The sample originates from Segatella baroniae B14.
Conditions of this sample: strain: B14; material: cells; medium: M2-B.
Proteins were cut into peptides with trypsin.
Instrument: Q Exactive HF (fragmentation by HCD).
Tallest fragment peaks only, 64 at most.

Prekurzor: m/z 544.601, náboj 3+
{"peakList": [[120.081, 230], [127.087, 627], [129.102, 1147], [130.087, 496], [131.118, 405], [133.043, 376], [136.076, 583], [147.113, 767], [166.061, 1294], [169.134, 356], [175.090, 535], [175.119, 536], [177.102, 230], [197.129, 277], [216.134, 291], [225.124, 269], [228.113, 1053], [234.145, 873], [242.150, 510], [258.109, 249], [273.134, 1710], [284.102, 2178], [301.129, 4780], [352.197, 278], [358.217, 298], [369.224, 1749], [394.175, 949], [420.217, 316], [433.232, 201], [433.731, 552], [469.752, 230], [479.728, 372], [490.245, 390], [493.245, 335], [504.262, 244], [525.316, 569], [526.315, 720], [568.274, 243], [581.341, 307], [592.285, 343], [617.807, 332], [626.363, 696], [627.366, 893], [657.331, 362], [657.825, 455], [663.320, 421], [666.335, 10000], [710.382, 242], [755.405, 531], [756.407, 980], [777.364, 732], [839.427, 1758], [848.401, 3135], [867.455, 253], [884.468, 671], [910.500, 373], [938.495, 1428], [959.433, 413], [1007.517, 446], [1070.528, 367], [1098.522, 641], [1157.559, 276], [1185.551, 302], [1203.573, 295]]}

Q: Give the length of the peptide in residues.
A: 13 amino acid residues.

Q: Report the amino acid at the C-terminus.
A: K, that is, lysine.

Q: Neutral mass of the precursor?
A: By the relation M = (m/z − 1.00728) × 3, M is 1630.781 Da.

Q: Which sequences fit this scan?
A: YHPVIRDEEVC[Carbamidomethyl]SK 99%

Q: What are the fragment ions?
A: y1-H2O 129.102; y1-NH3 130.087; immonium C(cam) 133.043; immonium Y 136.076; y1 147.113; int. PV-CO 169.134; int. PV 197.129; y2-H2O 216.134; y2 234.145; a2 273.134; b2 301.129; y3 394.175; y12+++ 490.245; y4 493.245; y9++ 568.274; int. PVIRD 581.341; y10++ 617.807; y11-H2O++ 657.331; y11-NH3++ 657.825; y11++ 666.335; int. PVIRDE 710.382
Probably mixed in: AMQETGVPPR (2+), giving y1 175.119; y3 369.224; y5 525.316; y6 626.363; y7 755.405